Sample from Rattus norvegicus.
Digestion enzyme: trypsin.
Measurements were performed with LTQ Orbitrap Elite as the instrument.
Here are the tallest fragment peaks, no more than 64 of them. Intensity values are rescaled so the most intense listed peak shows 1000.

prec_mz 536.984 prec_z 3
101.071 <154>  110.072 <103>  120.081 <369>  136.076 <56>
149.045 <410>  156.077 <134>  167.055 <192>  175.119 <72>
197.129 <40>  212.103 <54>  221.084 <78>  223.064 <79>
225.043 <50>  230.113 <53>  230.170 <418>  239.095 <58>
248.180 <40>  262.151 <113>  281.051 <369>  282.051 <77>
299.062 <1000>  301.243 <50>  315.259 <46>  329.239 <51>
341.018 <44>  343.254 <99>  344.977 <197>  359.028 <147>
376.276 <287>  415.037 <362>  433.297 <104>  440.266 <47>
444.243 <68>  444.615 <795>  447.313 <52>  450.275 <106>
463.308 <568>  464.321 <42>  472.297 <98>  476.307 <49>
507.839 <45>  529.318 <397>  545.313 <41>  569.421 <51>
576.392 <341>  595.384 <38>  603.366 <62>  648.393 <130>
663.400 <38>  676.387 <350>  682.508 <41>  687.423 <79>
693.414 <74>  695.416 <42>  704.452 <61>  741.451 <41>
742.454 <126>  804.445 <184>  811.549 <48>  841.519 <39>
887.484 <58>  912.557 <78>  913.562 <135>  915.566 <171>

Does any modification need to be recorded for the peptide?
Yes. On the peptide: a TMT 6/10/11-plex tag on the N-terminus and a TMT 6/10/11-plex tag on K10.

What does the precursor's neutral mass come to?
1607.930 Da, the result of (m/z minus 1.00728) times 3.

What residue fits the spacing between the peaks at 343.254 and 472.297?
A gap of 129.043 fits glutamate (E), residue mass 129.043.

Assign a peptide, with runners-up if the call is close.
(tmt)-LEGFQTQISK(tmt) (confidence 99%)

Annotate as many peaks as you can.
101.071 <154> [imm(Q)]  110.072 <103> [unknown]  120.081 <369> [imm(F)]  136.076 <56> [unknown]
149.045 <410> [unknown]  156.077 <134> [unknown]  167.055 <192> [unknown]  175.119 <72> [unknown]
197.129 <40> [unknown]  212.103 <54> [unknown]  221.084 <78> [unknown]  223.064 <79> [unknown]
225.043 <50> [unknown]  230.113 <53> [unknown]  230.170 <418> [intact tag]  239.095 <58> [unknown]
248.180 <40> [unknown]  262.151 <113> [unknown]  281.051 <369> [unknown]  282.051 <77> [unknown]
299.062 <1000> [unknown]  301.243 <50> [unknown]  315.259 <46> [a(1)]  329.239 <51> [unknown]
341.018 <44> [unknown]  343.254 <99> [b(1)]  344.977 <197> [unknown]  359.028 <147> [unknown]
376.276 <287> [y(1)]  415.037 <362> [unknown]  433.297 <104> [unknown]  440.266 <47> [unknown]
444.243 <68> [unknown]  444.615 <795> [unknown]  447.313 <52> [unknown]  450.275 <106> [unknown]
463.308 <568> [y(2)]  464.321 <42> [unknown]  472.297 <98> [b(2)]  476.307 <49> [unknown]
507.839 <45> [unknown]  529.318 <397> [b(3)]  545.313 <41> [unknown]  569.421 <51> [unknown]
576.392 <341> [y(3)]  595.384 <38> [unknown]  603.366 <62> [unknown]  648.393 <130> [a(4)]
663.400 <38> [unknown]  676.387 <350> [b(4)]  682.508 <41> [unknown]  687.423 <79> [y(4)-NH3]
693.414 <74> [unknown]  695.416 <42> [unknown]  704.452 <61> [y(4)]  741.451 <41> [unknown]
742.454 <126> [unknown]  804.445 <184> [b(5)]  811.549 <48> [unknown]  841.519 <39> [unknown]
887.484 <58> [b(6)-H2O]  912.557 <78> [unknown]  913.562 <135> [unknown]  915.566 <171> [unknown]

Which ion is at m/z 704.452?
m/z 704.452 = y(4); the last 4 residues (QISK), charge 1+.

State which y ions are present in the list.
y1, y2, y3 and y4.

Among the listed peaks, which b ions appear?
b1, b2, b3, b4 and b5.